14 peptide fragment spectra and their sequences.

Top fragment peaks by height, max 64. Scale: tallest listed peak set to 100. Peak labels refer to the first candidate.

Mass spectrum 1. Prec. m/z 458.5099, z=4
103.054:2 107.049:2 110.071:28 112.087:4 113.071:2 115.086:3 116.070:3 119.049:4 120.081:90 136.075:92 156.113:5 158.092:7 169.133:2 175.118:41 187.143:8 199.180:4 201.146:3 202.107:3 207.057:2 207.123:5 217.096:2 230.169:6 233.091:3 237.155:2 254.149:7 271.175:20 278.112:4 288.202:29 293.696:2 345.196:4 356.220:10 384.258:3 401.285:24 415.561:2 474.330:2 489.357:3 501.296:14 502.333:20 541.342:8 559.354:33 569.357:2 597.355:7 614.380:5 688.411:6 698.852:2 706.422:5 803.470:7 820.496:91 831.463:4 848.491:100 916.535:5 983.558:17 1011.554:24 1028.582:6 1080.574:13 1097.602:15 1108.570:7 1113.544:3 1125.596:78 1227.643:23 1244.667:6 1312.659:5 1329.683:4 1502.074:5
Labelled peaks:
* 175.118 = y1 +R
* 288.202 = y2 +L
* 401.285 = y3 +L
* 201.146 = y3^2+
* 502.333 = y4 +T
* 559.354 = y5 +G
* 706.422 = y6 +F
* 345.196 = b1 +[+229.1629]-D
* 501.296 = b2 +R
* 614.380 = b3 +I
* 356.220 = b4^2+ +P
* 848.491 = b5 +H
* 1011.554 = b6 +Y
* 1125.596 = b7 +N
* 1329.683 = b9 +FG
* 158.092 = y1-NH3
* 271.175 = y2-NH3
* 384.258 = y3-NH3
* 541.342 = y5-H2O
* 688.411 = y6-H2O
* 597.355 = b3-NH3
* 831.463 = b5-NH3
* 1108.570 = b7-NH3
* 1312.659 = b9-NH3
* 820.496 = a5
* 983.558 = a6
* 1097.602 = a7
* 278.112 = int(YN)
* 110.071 = Imm-H
* 112.087 = Imm-R-NH3
* 120.081 = Imm-F
* 136.075 = Imm-Y
* 230.169 = tag ion
Best candidate: [+229.1629]-DRIPHYNFGTLLR
Confidence: very strong, 99%
Next best: nothing close
Bond coverage: 12 of 12
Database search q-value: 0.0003
Order taken from the database: none

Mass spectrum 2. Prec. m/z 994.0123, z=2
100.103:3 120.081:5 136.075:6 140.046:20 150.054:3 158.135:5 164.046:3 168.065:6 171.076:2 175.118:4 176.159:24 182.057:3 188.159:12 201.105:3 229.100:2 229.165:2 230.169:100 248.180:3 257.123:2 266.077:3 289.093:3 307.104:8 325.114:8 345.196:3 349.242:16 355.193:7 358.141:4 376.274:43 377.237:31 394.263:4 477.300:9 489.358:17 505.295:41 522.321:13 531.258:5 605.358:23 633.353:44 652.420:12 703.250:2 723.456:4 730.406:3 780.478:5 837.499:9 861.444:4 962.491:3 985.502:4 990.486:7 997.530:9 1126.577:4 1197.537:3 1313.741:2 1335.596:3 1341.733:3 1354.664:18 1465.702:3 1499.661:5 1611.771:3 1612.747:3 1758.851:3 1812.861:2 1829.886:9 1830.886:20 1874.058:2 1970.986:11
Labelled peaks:
* 376.274 = y1 +K[+229.1629]
* 489.358 = y2 +L
* 652.420 = y3 +Y
* 723.456 = y4 +A
* 780.478 = y5 +G
* 837.499 = y6 +G
* 997.530 = y7 +C[+57.0215]
* 1126.577 = y8 +E
* 1354.664 = y10 +PM
* 377.237 = b1 +[+229.1629]-F
* 505.295 = b2 +Q
* 633.353 = b3 +Q
* 730.406 = b4 +P
* 861.444 = b5 +M
* 990.486 = b6 +E
* 1335.596 = b10
* 1465.702 = y11-NH3
* 349.242 = a1
* 477.300 = a2
* 605.358 = a3
* 962.491 = a6
* 985.502 = precursor-NH3^2+
* 201.105 = int(PM-CO)
* 229.100 = int(PM)
* 257.123 = int(QQ)
* 358.141 = int(PME)
* 120.081 = Imm-F
* 136.075 = Imm-Y
* 230.169 = tag ion
Best candidate: [+229.1629]-FQQPMEC[+57.0215]GGAYLK[+229.1629]
Confidence: very strong, 99%
Next best: nothing close
Bond coverage: 12 of 12
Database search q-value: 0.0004
Order taken from the database: none

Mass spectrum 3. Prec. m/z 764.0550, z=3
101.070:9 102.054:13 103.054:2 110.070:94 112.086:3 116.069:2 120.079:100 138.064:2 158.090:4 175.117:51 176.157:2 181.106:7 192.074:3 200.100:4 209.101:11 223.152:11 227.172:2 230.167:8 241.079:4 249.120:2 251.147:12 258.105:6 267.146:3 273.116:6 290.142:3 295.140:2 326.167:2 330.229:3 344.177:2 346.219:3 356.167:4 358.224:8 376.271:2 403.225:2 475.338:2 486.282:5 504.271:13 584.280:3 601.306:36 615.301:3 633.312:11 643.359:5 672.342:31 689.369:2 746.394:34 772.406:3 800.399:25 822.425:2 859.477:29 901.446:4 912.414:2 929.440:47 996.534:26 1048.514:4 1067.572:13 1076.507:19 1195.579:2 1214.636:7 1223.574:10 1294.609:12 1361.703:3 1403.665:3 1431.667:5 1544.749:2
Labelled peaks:
* 175.117 = y1 +R
* 290.142 = y2 +D
* 403.225 = y3 +I
* 504.271 = y4 +T
* 633.312 = y5 +E
* 746.394 = y6 +L
* 859.477 = y7 +L
* 996.534 = y8 +H
* 1067.572 = y9 +A
* 1214.636 = y10 +F
* 1361.703 = y11 +F
* 358.224 = b1 +[+229.1629]-Q
* 486.282 = b2 +Q
* 601.306 = b3 +D
* 672.342 = b4 +A
* 800.399 = b5 +Q
* 929.440 = b6 +E
* 1076.507 = b7 +F
* 1223.574 = b8 +F
* 1294.609 = b9 +A
* 1431.667 = b10 +H
* 1544.749 = b11 +L
* 158.090 = y1-NH3
* 273.116 = y2-NH3
* 615.301 = y5-H2O
* 584.280 = b3-NH3
* 912.414 = b6-NH3
* 330.229 = a1
* 772.406 = a5
* 901.446 = a6
* 1048.514 = a7
* 1195.579 = a8
* 1403.665 = a10
* 181.106 = int(AH-CO)
* 200.100 = int(AQ)
* 209.101 = int(AH)
* 223.152 = int(HL-CO)
* 227.172 = int(LL)
* 251.147 = int(HL)
* 258.105 = int(QE)
* 267.146 = int(FF-CO)
* 295.140 = int(FF)
* 326.167 = int(LET-H2O)
* 344.177 = int(LET)
* 356.167 = int(FAH)
* 101.070 = Imm-Q
* 102.054 = Imm-E
* 110.070 = Imm-H
* 112.086 = Imm-R-NH3
* 120.079 = Imm-F
* 230.167 = tag ion
Best candidate: [+229.1629]-QQDAQEFFAHLLETIDR
Confidence: very strong, 99%
Next best: nothing close
Bond coverage: 16 of 16
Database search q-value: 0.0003
Order taken from the database: none

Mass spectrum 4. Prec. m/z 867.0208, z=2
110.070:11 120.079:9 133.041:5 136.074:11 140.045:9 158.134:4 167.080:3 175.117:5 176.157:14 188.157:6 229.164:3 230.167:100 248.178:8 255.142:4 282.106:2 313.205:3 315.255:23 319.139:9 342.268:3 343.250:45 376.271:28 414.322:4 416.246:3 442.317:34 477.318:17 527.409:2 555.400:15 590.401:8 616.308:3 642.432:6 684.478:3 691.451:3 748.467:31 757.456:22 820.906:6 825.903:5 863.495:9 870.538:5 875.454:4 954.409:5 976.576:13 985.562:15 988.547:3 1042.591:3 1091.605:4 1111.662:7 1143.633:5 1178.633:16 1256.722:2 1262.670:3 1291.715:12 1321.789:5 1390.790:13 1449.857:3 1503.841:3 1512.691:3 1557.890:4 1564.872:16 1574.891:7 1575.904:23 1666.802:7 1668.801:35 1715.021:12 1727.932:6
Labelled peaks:
* 376.271 = y1 +K[+229.1629]
* 477.318 = y2 +T
* 590.401 = y3 +I
* 691.451 = y4 +T
* 748.467 = y5 +G
* 863.495 = y6 +D
* 976.576 = y7 +I
* 1091.605 = y8 +D
* 1178.633 = y9 +S
* 1291.715 = y10 +I
* 1390.790 = y11 +V
* 343.250 = b1 +[+229.1629]-I
* 442.317 = b2 +V
* 555.400 = b3 +I
* 642.432 = b4 +S
* 757.456 = b5 +D
* 870.538 = b6 +I
* 985.562 = b7 +D
* 1042.591 = b8 +G
* 1143.633 = b9 +T
* 1256.722 = b10 +I
* 315.255 = a1
* 414.322 = a2
* 527.409 = a3
* 230.167 = tag ion
Best candidate: [+229.1629]-IVISDIDGTITK[+229.1629]
Confidence: very strong, 99%
Next best: nothing close
Bond coverage: 11 of 11
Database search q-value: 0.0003
Order taken from the database: none

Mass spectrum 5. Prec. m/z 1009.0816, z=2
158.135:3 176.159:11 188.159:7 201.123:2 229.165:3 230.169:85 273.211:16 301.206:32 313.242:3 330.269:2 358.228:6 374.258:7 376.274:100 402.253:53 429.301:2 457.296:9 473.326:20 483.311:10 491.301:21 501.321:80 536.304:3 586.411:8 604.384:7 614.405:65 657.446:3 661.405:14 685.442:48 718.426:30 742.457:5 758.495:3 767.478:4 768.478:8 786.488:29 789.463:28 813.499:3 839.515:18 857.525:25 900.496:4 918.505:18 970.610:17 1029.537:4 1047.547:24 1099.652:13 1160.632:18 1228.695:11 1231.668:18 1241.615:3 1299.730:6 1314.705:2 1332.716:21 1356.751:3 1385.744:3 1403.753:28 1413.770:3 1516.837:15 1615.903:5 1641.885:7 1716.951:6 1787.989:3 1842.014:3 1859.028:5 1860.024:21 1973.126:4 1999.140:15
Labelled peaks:
* 376.274 = y1 +K[+229.1629]
* 491.301 = y2 +D
* 604.384 = y3 +L
* 661.405 = y4 +G
* 718.426 = y5 +G
* 789.463 = y6 +A
* 918.505 = y7 +E
* 1047.547 = y8 +E
* 1160.632 = y9 +I
* 1231.668 = y10 +A
* 1332.716 = y11 +T
* 1403.753 = y12 +A
* 1516.837 = y13 +I
* 1615.903 = y14 +V
* 1716.951 = y15 +T
* 301.206 = b1 +[+229.1629]-A
* 402.253 = b2 +T
* 501.321 = b3 +V
* 614.405 = b4 +I
* 685.442 = b5 +A
* 786.488 = b6 +T
* 857.525 = b7 +A
* 970.610 = b8 +I
* 1099.652 = b9 +E
* 1228.695 = b10 +E
* 1299.730 = b11 +A
* 1356.751 = b12 +G
* 1413.770 = b13 +G
* 1641.885 = b15 +LD
* 900.496 = y7-H2O
* 1029.537 = y8-H2O
* 1314.705 = y11-H2O
* 1385.744 = y12-H2O
* 483.311 = b3-H2O
* 768.478 = b6-H2O
* 839.515 = b7-H2O
* 273.211 = a1
* 374.258 = a2
* 473.326 = a3
* 586.411 = a4
* 657.446 = a5
* 758.495 = a6
* 201.123 = int(TV)
* 230.169 = tag ion
Best candidate: [+229.1629]-ATVIATAIEEAGGLDK[+229.1629]
Confidence: very strong, 99%
Next best: nothing close
Bond coverage: 15 of 15
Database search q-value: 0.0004
Order taken from the database: none

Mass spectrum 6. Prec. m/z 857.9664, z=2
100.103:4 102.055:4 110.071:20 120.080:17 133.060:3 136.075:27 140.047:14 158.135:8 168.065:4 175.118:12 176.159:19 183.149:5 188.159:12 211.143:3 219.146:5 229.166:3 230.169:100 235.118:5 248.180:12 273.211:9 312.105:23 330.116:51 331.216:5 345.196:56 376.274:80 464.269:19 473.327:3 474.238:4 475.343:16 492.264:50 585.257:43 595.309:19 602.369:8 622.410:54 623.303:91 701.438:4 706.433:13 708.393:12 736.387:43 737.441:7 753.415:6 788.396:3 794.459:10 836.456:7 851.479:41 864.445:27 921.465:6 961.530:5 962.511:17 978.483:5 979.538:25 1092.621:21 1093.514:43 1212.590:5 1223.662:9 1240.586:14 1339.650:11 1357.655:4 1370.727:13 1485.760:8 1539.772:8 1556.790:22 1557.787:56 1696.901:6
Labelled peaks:
* 376.274 = y1 +K[+229.1629]
* 475.343 = y2 +V
* 622.410 = y3 +F
* 737.441 = y4 +D
* 794.459 = y5 +G
* 851.479 = y6 +G
* 979.538 = y7 +Q
* 1092.621 = y8 +I
* 1223.662 = y9 +M
* 1370.727 = y10 +F
* 345.196 = b1 +[+229.1629]-D
* 492.264 = b2 +F
* 623.303 = b3 +M
* 736.387 = b4 +I
* 864.445 = b5 +Q
* 921.465 = b6 +G
* 978.483 = b7 +G
* 1093.514 = b8 +D
* 1240.586 = b9 +F
* 1339.650 = b10 +V
* 961.530 = y7-H2O
* 962.511 = y7-NH3
* 464.269 = a2
* 595.309 = a3
* 708.393 = a4
* 836.456 = a5
* 1212.590 = a9
* 120.080 = Imm-F
* 230.169 = tag ion
Best candidate: [+229.1629]-DFMIQGGDFVK[+229.1629]
Confidence: very strong, 99%
Next best: nothing close
Bond coverage: 10 of 10
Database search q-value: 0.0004
Order taken from the database: none

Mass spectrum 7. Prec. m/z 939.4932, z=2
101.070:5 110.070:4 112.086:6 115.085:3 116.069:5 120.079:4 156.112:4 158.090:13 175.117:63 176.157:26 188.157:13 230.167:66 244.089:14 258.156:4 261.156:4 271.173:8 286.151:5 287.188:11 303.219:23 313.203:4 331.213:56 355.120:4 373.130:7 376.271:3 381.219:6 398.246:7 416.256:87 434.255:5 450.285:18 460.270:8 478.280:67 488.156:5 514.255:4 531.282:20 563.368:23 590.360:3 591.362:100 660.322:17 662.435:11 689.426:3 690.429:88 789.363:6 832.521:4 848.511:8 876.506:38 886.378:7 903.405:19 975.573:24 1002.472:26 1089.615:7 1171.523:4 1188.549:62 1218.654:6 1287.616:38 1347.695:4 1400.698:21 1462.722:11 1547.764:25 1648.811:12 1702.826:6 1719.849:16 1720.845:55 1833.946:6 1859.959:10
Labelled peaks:
* 175.117 = y1 +R
* 416.256 = y3 +QL
* 531.282 = y4 +D
* 660.322 = y5 +E
* 789.363 = y6 +E
* 903.405 = y7 +N
* 1002.472 = y8 +V
* 1188.549 = y9 +W
* 1287.616 = y10 +V
* 1400.698 = y11 +L
* 1547.764 = y12 +F
* 331.213 = b1 +[+229.1629]-T
* 478.280 = b2 +F
* 591.362 = b3 +L
* 690.429 = b4 +V
* 876.506 = b5 +W
* 975.573 = b6 +V
* 1089.615 = b7 +N
* 1218.654 = b8 +E
* 1347.695 = b9 +E
* 1462.722 = b10 +D
* 158.090 = y1-NH3
* 271.173 = y2-NH3
* 398.246 = y3-H2O
* 514.255 = y4-NH3
* 886.378 = y7-NH3
* 1171.523 = y9-NH3
* 460.270 = b2-H2O
* 303.219 = a1
* 450.285 = a2
* 563.368 = a3
* 662.435 = a4
* 848.511 = a5
* 244.089 = int(NE)
* 258.156 = int(VW-CO)
* 261.156 = int(FL)
* 286.151 = int(VW)
* 355.120 = int(NEE-H2O)
* 373.130 = int(NEE)
* 488.156 = int(NEED)
* 101.070 = Imm-Q
* 112.086 = Imm-R-NH3
* 120.079 = Imm-F
* 230.167 = tag ion
Best candidate: [+229.1629]-TFLVWVNEEDQLR
Confidence: very strong, 99%
Next best: nothing close
Bond coverage: 11 of 12
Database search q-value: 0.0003
Order taken from the database: Q11-L12

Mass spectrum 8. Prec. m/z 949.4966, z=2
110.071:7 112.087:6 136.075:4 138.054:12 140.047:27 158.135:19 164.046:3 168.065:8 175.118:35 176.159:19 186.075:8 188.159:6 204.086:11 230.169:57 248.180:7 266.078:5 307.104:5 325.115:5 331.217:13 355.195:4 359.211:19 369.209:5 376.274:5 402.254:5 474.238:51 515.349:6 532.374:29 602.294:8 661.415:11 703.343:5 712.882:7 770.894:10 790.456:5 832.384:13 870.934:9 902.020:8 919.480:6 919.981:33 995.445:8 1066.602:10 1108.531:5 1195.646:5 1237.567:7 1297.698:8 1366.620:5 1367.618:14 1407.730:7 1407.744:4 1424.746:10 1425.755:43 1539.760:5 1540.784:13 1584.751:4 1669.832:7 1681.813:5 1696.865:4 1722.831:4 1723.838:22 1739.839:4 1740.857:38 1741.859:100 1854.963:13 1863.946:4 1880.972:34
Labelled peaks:
* 175.118 = y1 +R
* 532.374 = y2 +K[+229.1629]
* 661.415 = y3 +E
* 790.456 = y4 +E
* 1066.602 = y6 +YL
* 1195.646 = y7 +E
* 1424.746 = y9 +QT
* 712.882 = y9^2+
* 359.211 = b1 +[+229.1629]-E
* 474.238 = b2 +D
* 602.294 = b3 +Q
* 703.343 = b4 +T
* 832.384 = b5 +E
* 995.445 = b6 +Y
* 1108.531 = b7 +L
* 1237.567 = b8 +E
* 1366.620 = b9 +E
* 515.349 = y2-NH3
* 1407.730 = y9-NH3
* 331.217 = a1
* 112.087 = Imm-R-NH3
* 136.075 = Imm-Y
* 230.169 = tag ion
Best candidate: [+229.1629]-EDQTEYLEEK[+229.1629]R
Confidence: very strong, 99%
Next best: nothing close
Bond coverage: 10 of 10
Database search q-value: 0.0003
Order taken from the database: none

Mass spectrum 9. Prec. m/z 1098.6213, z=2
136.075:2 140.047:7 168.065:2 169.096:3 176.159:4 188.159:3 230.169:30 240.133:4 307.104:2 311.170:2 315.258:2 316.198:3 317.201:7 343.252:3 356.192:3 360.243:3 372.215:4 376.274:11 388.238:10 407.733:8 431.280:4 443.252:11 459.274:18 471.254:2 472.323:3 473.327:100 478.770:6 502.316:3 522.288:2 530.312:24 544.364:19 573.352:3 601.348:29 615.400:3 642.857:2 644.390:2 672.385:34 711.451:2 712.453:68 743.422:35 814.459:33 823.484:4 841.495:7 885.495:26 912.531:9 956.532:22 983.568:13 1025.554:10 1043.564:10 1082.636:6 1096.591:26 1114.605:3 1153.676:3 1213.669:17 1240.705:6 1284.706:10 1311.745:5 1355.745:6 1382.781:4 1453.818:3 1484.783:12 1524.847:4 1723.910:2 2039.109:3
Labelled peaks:
* 376.274 = y1 +K[+229.1629]
* 473.327 = y2 +P
* 544.364 = y3 +A
* 615.400 = y4 +A
* 712.453 = y5 +P
* 841.495 = y6 +E
* 912.531 = y7 +A
* 983.568 = y8 +A
* 1082.636 = y9 +V
* 1153.676 = y10 +A
* 1240.705 = y11 +S
* 1311.745 = y12 +A
* 1382.781 = y13 +A
* 1453.818 = y14 +A
* 1524.847 = y15 +A
* 317.201 = b1 +[+229.1629]-S
* 388.238 = b2 +A
* 459.274 = b3 +A
* 530.312 = b4 +A
* 601.348 = b5 +A
* 672.385 = b6 +A
* 743.422 = b7 +A
* 814.459 = b8 +A
* 885.495 = b9 +A
* 956.532 = b10 +A
* 1043.564 = b11 +S
* 1114.605 = b12 +A
* 1213.669 = b13 +V
* 1284.706 = b14 +A
* 1355.745 = b15 +A
* 1484.783 = b16 +E
* 1723.910 = b19 +PAA
* 823.484 = y6-H2O
* 1025.554 = b11-H2O
* 1096.591 = b12-H2O
* 360.243 = a2
* 431.280 = a3
* 502.316 = a4
* 573.352 = a5
* 644.390 = a6
* 169.096 = int(PA)
* 240.133 = int(PAA)
* 230.169 = tag ion
Best candidate: [+229.1629]-SAAAAAAAAASAVAAEPAAPK[+229.1629]
Confidence: very strong, 99%
Next best: nothing close
Bond coverage: 20 of 20
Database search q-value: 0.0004
Order taken from the database: none

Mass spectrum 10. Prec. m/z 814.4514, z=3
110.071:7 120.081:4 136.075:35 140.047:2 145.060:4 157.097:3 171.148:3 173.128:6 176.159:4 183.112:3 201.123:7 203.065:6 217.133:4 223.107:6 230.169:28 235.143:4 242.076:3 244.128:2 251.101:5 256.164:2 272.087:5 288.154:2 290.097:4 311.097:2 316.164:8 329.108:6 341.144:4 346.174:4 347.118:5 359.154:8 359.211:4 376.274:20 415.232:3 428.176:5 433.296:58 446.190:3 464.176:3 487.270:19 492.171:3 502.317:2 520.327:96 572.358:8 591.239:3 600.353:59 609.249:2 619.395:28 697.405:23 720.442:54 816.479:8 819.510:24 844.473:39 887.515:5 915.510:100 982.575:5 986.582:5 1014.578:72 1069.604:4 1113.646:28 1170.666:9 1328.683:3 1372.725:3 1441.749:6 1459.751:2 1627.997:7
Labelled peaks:
* 376.274 = y1 +K[+229.1629]
* 433.296 = y2 +G
* 520.327 = y3 +S
* 619.395 = y4 +V
* 720.442 = y5 +T
* 819.510 = y6 +V
* 982.575 = y7 +Y
* 1069.604 = y8 +S
* 1328.683 = y11 +GSD
* 359.211 = b1 +[+229.1629]-E
* 487.270 = b2 +Q
* 600.353 = b3 +L
* 697.405 = b4 +P
* 844.473 = b5 +F
* 915.510 = b6 +A
* 1014.578 = b7 +V
* 1113.646 = b8 +V
* 1170.666 = b9 +G
* 1372.725 = b11 +SD
* 1459.751 = b12 +S
* 502.317 = y3-H2O
* 1441.749 = b12-H2O
* 572.358 = a3
* 816.479 = a5
* 887.515 = a6
* 986.582 = a7
* 145.060 = int(GS)
* 157.097 = int(VG)
* 173.128 = int(VT-CO)
* 183.112 = int(VT-H2O)
* 201.123 = int(VT)
* 203.065 = int(SD)
* 223.107 = int(SY-CO)
* 244.128 = int(VGS)
* 251.101 = int(SY)
* 256.164 = int(VVG)
* 272.087 = int(SDS-H2O)
* 288.154 = int(TVS)
* 290.097 = int(SDS)
* 316.164 = int(PFA)
* 347.118 = int(GSDS)
* 359.154 = int(VGSD)
* 415.232 = int(PFAV)
* 120.081 = Imm-F
* 136.075 = Imm-Y
* 230.169 = tag ion
Best candidate: [+229.1629]-EQLPFAVVGSDSYVTVSGK[+229.1629]
Confidence: very strong, 99%
Next best: nothing close
Bond coverage: 17 of 18
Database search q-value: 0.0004
Order taken from the database: S10-D11

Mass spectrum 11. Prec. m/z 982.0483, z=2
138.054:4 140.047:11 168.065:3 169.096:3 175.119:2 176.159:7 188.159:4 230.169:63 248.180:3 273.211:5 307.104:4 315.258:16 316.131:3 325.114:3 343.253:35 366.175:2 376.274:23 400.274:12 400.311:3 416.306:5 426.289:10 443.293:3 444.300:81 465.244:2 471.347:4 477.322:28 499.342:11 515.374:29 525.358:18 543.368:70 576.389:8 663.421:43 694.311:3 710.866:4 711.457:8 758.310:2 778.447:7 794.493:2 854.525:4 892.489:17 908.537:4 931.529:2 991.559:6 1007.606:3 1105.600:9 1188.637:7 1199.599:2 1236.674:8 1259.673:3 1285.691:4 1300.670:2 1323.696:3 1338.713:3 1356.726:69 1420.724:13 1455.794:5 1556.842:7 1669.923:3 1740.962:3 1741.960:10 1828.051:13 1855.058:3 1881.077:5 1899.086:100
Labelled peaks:
* 376.274 = y1 +K[+229.1629]
* 477.322 = y2 +T
* 576.389 = y3 +V
* 663.421 = y4 +S
* 778.447 = y5 +D
* 892.489 = y6 +N
* 991.559 = y7 +V
* 1105.600 = y8 +N
* 1420.724 = y11 +PAM[+15.9949]
* 710.866 = y11^2+
* 343.253 = b1 +[+229.1629]-L
* 444.300 = b2 +T
* 543.368 = b3 +V
* 711.457 = b5 +PA
* 1300.670 = b10
* 1188.637 = y9-CH4SO
* 1259.673 = y10-CH4SO
* 1356.726 = y11-CH4SO
* 1455.794 = y12-CH4SO
* 1556.842 = y13-CH4SO
* 426.289 = b2-H2O
* 525.358 = b3-H2O
* 794.493 = b6-CH4SO
* 908.537 = b7-CH4SO
* 1007.606 = b8-CH4SO
* 1236.674 = b10-CH4SO
* 1323.696 = b11-CH4SO
* 315.258 = a1
* 416.306 = a2
* 515.374 = a3
* 169.096 = int(PA)
* 316.131 = int(PAM[+15.9949])
* 230.169 = tag ion
Best candidate: [+229.1629]-LTVPAM[+15.9949]NVNDSVTK[+229.1629]
Confidence: very strong, 99%
Next best: nothing close
Bond coverage: 12 of 13
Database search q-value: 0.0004
Order taken from the database: P4-A5

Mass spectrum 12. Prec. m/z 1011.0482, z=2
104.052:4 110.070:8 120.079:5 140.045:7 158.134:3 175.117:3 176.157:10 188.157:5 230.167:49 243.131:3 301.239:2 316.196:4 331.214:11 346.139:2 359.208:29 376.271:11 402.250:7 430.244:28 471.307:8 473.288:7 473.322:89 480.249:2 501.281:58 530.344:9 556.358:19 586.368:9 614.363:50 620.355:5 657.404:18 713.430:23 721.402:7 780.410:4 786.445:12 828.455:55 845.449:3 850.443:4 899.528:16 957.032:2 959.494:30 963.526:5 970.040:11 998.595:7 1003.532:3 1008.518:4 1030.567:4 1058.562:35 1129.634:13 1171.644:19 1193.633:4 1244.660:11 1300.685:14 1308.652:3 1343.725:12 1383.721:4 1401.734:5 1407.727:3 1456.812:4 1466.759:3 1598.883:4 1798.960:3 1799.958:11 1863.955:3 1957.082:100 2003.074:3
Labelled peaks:
* 376.271 = y1 +K[+229.1629]
* 473.322 = y2 +P
* 620.355 = y3 +M[+15.9949]
* 721.402 = y4 +T
* 850.443 = y5 +E
* 963.526 = y6 +L
* 1193.633 = y8 +MV
* 1308.652 = y9 +D
* 1407.727 = y10 +V
* 359.208 = b1 +[+229.1629]-E
* 430.244 = b2 +A
* 501.281 = b3 +A
* 614.363 = b4 +I
* 713.430 = b5 +V
* 828.455 = b6 +D
* 959.494 = b7 +M
* 1058.562 = b8 +V
* 1171.644 = b9 +L
* 1300.685 = b10 +E
* 1401.734 = b11 +T
* 556.358 = y3-CH4SO
* 657.404 = y4-CH4SO
* 786.445 = y5-CH4SO
* 899.528 = y6-CH4SO
* 998.595 = y7-CH4SO
* 1129.634 = y8-CH4SO
* 1244.660 = y9-CH4SO
* 1343.725 = y10-CH4SO
* 1456.812 = y11-CH4SO
* 1598.883 = y13-CH4SO
* 1383.721 = b11-H2O
* 331.214 = a1
* 402.250 = a2
* 473.288 = a3
* 586.368 = a4
* 1030.567 = a8
* 243.131 = int(LE)
* 346.139 = int(VDM)
* 104.052 = Imm-M
* 230.167 = tag ion
Best candidate: [+229.1629]-EAAIVDMVLETM[+15.9949]PK[+229.1629]
Confidence: very strong, 99%
Next best: nothing close
Bond coverage: 13 of 13
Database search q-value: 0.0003
Order taken from the database: none

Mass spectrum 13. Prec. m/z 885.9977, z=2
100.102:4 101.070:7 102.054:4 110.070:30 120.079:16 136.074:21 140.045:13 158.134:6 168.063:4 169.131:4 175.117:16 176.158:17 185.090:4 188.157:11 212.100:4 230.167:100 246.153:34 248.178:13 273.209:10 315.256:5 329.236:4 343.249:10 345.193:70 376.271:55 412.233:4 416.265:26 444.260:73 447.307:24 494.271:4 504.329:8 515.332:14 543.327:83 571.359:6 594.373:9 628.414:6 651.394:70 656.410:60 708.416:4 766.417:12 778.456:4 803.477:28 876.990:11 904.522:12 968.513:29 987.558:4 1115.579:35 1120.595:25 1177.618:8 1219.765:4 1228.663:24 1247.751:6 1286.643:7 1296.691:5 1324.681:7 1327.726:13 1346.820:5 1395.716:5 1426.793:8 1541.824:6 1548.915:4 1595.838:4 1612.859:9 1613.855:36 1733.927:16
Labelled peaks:
* 376.271 = y1 +K[+229.1629]
* 447.307 = y2 +A
* 594.373 = y3 +F
* 651.394 = y4 +G
* 766.417 = y5 +D
* 968.513 = y7 +TT
* 1115.579 = y8 +F
* 1228.663 = y9 +L
* 1327.726 = y10 +V
* 1426.793 = y11 +V
* 345.193 = b1 +[+229.1629]-D
* 444.260 = b2 +V
* 543.327 = b3 +V
* 656.410 = b4 +L
* 803.477 = b5 +F
* 904.522 = b6 +T
* 1120.595 = b8 +TD
* 1177.618 = b9 +G
* 1324.681 = b10 +F
* 1395.716 = b11 +A
* 987.558 = b7-H2O
* 416.265 = a2
* 515.332 = a3
* 628.414 = a4
* 1296.691 = a10
* 876.990 = precursor-H2O^2+
* 120.079 = Imm-F
* 230.167 = tag ion
Best candidate: [+229.1629]-DVVLFTTDGFAK[+229.1629]
Confidence: very strong, 99%
Next best: nothing close
Bond coverage: 11 of 11
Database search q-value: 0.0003
Order taken from the database: none

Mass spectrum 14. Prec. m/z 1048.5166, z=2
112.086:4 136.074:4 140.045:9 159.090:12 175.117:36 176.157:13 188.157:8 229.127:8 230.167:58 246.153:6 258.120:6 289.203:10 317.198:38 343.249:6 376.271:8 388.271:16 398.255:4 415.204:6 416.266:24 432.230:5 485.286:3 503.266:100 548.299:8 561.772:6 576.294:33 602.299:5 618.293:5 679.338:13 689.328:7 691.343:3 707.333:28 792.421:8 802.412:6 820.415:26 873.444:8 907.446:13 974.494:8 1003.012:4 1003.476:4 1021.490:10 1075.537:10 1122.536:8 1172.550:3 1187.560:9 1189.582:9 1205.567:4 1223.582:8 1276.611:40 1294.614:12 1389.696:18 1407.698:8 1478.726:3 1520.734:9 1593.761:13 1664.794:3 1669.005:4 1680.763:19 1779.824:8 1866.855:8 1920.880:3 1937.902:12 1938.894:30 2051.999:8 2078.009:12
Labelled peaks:
* 175.117 = y1 +R
* 246.153 = y2 +A
* 432.230 = y3 +W
* 503.266 = y4 +A
* 618.293 = y5 +D
* 689.328 = y6 +A
* 802.412 = y7 +I
* 873.444 = y8 +A
* 974.494 = y9 +T
* 1075.537 = y10 +T
* 1189.582 = y11 +N
* 1276.611 = y12 +S
* 1389.696 = y13 +L
* 1520.734 = y14 +M
* 1680.763 = y15 +C[+57.0215]
* 1779.824 = y16 +V
* 317.198 = b1 +[+229.1629]-S
* 416.266 = b2 +V
* 576.294 = b3 +C[+57.0215]
* 707.333 = b4 +M
* 820.415 = b5 +L
* 907.446 = b6 +S
* 1021.490 = b7 +N
* 1122.536 = b8 +T
* 1223.582 = b9 +T
* 1294.614 = b10 +A
* 1407.698 = b11 +I
* 1478.726 = b12 +A
* 1593.761 = b13 +D
* 1664.794 = b14 +A
* 229.127 = y2-NH3
* 415.204 = y3-NH3
* 1172.550 = y11-NH3
* 398.255 = b2-H2O
* 1003.476 = b7-H2O
* 1205.567 = b9-H2O
* 289.203 = a1
* 388.271 = a2
* 548.299 = a3
* 679.338 = a4
* 792.421 = a5
* 258.120 = int(AW)
* 112.086 = Imm-R-NH3
* 159.090 = Imm-W
* 230.167 = tag ion
Best candidate: [+229.1629]-SVC[+57.0215]MLSNTTAIADAWAR
Confidence: very strong, 99%
Next best: nothing close
Bond coverage: 16 of 16
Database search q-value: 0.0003
Order taken from the database: none

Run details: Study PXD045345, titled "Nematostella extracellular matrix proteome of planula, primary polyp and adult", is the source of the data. Species sampled: Nematostella vectensis. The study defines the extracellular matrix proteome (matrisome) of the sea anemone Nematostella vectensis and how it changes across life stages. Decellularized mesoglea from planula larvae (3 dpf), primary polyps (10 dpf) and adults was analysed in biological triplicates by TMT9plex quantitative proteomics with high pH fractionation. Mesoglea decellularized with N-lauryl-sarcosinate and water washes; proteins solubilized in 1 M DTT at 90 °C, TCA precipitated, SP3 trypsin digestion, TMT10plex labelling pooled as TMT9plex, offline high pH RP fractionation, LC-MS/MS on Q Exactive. The digestion used trypsin. The measurements were made on Q Exactive.